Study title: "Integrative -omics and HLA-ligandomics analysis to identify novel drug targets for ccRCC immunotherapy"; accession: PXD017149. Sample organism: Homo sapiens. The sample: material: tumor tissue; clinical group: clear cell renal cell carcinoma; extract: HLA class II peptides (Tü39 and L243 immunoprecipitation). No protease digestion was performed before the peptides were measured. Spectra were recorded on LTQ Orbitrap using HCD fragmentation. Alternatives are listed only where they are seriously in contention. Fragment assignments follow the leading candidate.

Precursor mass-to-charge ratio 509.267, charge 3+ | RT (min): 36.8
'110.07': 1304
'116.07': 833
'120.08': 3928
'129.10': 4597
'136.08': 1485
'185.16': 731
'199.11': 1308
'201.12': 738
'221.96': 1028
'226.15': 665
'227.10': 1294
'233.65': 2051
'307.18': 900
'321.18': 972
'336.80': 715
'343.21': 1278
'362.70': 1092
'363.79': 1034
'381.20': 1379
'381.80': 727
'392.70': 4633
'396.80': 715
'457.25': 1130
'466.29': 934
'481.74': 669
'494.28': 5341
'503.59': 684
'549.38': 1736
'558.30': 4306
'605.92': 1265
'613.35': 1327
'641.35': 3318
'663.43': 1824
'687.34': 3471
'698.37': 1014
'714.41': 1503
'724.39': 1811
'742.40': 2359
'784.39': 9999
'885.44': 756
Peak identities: 343.21 [y3] | 457.25 [y4] | 558.30 [y5] | 687.34 [y6] | 784.39 [y7] | 392.70 [y7^2] | 885.44 [y8] | 381.20 [b3] | 494.28 [b4] | 641.35 [b5] | 321.18 [b5^2] | 742.40 [b6] | 724.39 [b6-18] | 362.70 [b6-18^2] | 466.29 [a4] | 613.35 [a5] | 714.41 [a6] | 503.59 [precursor-17^3] | 199.11 [internal TP] | 201.12 [internal SI] | 227.10 [internal PE] | 110.07 [Imm-H] | 120.08 [Imm-F]
Candidate: RHSIFTPETNPRA (0.99)
Modifications: none | Backbone bonds with an ion: 8 of 12 | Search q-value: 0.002 | From protein: Plasminogen (PLG, P00747) | Observed mass: 1524.779 Da | Residues whose order the peaks leave open: R1-S3, P11-A13